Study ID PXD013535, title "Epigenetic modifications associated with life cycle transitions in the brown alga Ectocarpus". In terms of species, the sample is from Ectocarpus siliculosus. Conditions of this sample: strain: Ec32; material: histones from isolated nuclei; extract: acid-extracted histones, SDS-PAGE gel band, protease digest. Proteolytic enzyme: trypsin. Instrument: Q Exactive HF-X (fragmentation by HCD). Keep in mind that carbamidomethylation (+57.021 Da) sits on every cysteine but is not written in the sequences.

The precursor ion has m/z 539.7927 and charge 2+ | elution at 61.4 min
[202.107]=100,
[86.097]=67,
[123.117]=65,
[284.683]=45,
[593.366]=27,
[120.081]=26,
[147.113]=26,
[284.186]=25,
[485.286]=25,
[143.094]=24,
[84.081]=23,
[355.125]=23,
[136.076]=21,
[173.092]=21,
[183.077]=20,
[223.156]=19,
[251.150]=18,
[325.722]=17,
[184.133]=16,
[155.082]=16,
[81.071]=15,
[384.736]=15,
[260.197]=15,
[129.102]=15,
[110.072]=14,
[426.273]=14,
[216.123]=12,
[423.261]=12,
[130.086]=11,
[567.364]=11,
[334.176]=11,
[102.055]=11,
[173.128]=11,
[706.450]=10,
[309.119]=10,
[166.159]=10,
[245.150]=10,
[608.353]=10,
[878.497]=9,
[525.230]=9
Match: EAGDLGLYLK, very strong
Mods: none | Theoretical neutral mass: 1077.5706 Da | Mass error: +0.2 ppm | Backbone bonds with an ion: 6 of 9 | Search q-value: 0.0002 | Protein: Light harvesting complex protein (LHCP8, D7G0D5) | Position in protein: 161-170 | Organism: Ectocarpus siliculosus | Neutral mass: 1077.571 Da | Residues the ladder does not order: E1-A2, G3-D4, G6-L7
Peak assignments:
147.113: y1 +K
260.197: y2 +L
423.261: y3 +Y
593.366: y5 +GL
706.450: y6 +L
878.497: y8 +GD
129.102: y1-H2O
130.086: y1-NH3
183.077: b2-H2O
355.125: b4-H2O
525.230: b6-H2O
102.055: a1
173.092: a2
334.176: int(GLY)
84.081: imm K-NH3
86.097: imm L/I
136.076: imm Y